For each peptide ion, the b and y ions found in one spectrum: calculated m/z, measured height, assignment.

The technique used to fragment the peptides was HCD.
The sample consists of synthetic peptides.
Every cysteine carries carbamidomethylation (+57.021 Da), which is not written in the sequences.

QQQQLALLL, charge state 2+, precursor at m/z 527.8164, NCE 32
[132.102 26] <y1>
[245.186 64] <y2>
[257.124 20] <b2>
[385.183 19] <b3>
[513.242 39] <b4>
[626.326 42] <b5>
[697.363 100] <b6>
[810.447 43] <b7>
[923.531 3] <b8>

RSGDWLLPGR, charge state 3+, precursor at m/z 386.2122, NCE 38
[165.100 8] <y3++>
[175.119 44] <y1>
[232.140 10] <y2>
[244.140 1] <b2>
[301.162 3] <b3>
[329.193 69] <y3>
[416.189 100] <b4>
[442.277 20] <y4>
[555.361 3] <y5>
[602.268 31] <b5>
[715.352 9] <b6>

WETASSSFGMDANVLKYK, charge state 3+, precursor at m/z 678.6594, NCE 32
[147.113 83] <y1>
[310.176 72] <y2>
[316.129 72] <b2>
[382.737 8] <y6++>
[417.177 22] <b3>
[438.271 39] <y3>
[541.289 14] <y9++>
[551.355 64] <y4>
[569.800 28] <y10++>
[643.334 36] <y11++>
[650.424 14] <y5>
[686.850 22] <y12++>
[730.366 31] <y13++>
[764.466 22] <y6>
[773.882 36] <y14++>
[809.401 31] <y15++>
[835.504 42] <y7>
[859.925 47] <y16++>
[924.446 28] <y17++>
[950.531 78] <y8>
[1081.571 36] <y9>
[1138.593 100] <y10>
[1285.661 28] <y11>
[1372.693 17] <y12>
[1459.725 14] <y13>
[1546.757 14] <y14>

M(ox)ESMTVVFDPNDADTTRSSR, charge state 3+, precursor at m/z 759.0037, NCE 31
[175.119 6] <y1>
[277.085 14] <b2>
[354.193 2] <y6++>
[364.117 7] <b3>
[447.225 9] <y8++>
[504.739 2] <y9++>
[610.287 100] <y11++>
[667.800 4] <y12++>
[707.379 4] <y6>
[741.334 17] <y13++>
[790.869 25] <y14++>
[840.403 14] <y15++>
[890.927 16] <y16++>
[893.444 3] <y8>
[956.447 8] <y17++>
[999.963 12] <y18++>
[1064.484 3] <y19++>
[1219.566 2] <y11>

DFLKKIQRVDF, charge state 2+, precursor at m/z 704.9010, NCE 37
[166.086 10] <y1>
[263.103 72] <b2>
[281.113 4] <y2>
[376.187 6] <b3>
[389.216 2] <y6++>
[453.264 9] <y7++>
[515.314 7] <b8++>
[517.311 17] <y8++>
[536.283 11] <y4>
[564.848 6] <b9++>
[573.853 13] <y9++>
[622.362 11] <b10++>
[632.377 4] <b5>
[664.341 31] <y5>
[745.461 3] <b6>
[777.425 77] <y6>
[873.519 1] <b7>
[905.520 100] <y7>
[1033.615 44] <y8>
[1146.699 9] <y9>

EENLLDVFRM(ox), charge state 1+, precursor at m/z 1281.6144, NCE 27
[469.223 4] <y3>
[486.219 9] <b4>
[568.291 100] <y4>
[599.304 7] <b5>
[683.318 9] <y5>
[714.330 10] <b6>
[813.399 17] <b7>
[960.467 8] <b8>
[1023.529 27] <y8>
[1116.568 59] <b9>
[1152.572 16] <y9>

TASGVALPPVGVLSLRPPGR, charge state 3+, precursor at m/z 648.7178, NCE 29
[173.092 6] <b2>
[260.124 2] <b3>
[317.146 3] <b4>
[416.214 4] <b5>
[426.246 3] <y4>
[487.251 3] <b6>
[600.335 3] <b7>
[624.383 4] <y12++>
[672.909 100] <y13++>
[729.451 22] <y14++>
[764.970 46] <y15++>
[814.504 5] <y16++>
[843.015 6] <y17++>
[886.531 10] <y18++>